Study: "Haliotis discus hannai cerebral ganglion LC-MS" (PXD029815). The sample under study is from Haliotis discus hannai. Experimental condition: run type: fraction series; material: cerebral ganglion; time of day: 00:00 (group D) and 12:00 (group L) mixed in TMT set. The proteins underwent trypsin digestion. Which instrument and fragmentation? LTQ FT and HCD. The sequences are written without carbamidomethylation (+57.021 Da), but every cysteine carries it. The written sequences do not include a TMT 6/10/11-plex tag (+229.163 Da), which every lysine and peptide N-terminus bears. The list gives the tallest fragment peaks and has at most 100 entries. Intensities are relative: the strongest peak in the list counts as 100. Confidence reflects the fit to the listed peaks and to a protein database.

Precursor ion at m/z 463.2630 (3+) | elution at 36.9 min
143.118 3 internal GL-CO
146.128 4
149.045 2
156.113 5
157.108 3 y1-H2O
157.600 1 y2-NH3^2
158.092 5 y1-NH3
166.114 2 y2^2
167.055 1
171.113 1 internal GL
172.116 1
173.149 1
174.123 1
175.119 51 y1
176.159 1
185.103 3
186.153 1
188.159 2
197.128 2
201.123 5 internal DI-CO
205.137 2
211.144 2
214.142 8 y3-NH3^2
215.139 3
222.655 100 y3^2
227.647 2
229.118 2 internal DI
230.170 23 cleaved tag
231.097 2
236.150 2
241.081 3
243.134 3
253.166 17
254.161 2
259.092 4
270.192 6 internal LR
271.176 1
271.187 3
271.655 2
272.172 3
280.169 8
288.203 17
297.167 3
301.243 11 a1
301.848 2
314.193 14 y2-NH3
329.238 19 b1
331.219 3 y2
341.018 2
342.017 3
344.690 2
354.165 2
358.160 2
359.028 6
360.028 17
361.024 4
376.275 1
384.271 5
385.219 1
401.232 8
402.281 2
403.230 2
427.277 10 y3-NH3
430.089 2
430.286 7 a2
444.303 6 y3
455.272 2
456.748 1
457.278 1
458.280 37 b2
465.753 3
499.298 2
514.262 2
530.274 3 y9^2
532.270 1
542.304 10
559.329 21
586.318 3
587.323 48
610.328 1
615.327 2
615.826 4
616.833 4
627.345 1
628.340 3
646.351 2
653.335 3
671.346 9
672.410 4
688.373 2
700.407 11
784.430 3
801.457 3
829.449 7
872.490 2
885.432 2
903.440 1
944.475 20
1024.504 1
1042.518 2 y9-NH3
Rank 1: VESDINGLRR (prob. 0.50); or another sequence or form (prob. 0.50)